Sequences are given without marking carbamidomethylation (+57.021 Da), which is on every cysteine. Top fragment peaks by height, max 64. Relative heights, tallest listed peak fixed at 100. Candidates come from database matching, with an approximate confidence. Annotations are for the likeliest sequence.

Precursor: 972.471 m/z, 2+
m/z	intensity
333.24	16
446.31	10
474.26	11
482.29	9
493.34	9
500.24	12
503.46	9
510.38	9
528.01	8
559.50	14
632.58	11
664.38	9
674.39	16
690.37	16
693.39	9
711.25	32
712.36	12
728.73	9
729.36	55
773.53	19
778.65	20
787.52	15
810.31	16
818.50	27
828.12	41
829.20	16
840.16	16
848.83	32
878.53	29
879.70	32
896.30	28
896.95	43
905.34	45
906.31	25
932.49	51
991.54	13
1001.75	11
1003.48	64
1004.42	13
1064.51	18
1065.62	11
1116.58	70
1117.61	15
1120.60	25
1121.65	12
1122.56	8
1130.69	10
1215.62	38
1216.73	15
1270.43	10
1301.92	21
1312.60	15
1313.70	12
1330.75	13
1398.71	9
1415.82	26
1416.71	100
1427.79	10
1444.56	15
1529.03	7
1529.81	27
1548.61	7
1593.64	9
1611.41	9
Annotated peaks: 818.50: y6, 932.49: y7, 1003.48: y8, 1116.58: y9, 1215.62: y10, 1330.75: y11, 787.52: y13++, 500.24: b4, 729.36: b6, 828.12: b7, 1312.60: b11, 493.34: y8-H2O++, 482.29: b4-H2O, 711.25: b6-H2O, 810.31: b7-H2O, 712.36: b6-H2O isotope, 829.20: b7 isotope, 1004.42: y8 isotope, 1117.61: y9 isotope, 1216.73: y10 isotope, 1313.70: b11 isotope
Assignment: [+27.9949]-VQDENDVLANWEDIKK
Probability: 0.60
Lower-ranked matches: none of these 0.40

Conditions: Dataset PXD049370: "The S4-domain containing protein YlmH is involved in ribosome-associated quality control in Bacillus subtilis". The sample is from Bacillus subtilis subsp. subtilis str. 168. Sample conditions: strain: 168; material: cells; medium: LB; extract: anti-FLAG affinity pull-down, in-gel tryptic digest. The protease used was trypsin. Spectra from Q Exactive Plus. Low-resolution MS/MS; allow 0.5 m/z on fragment masses.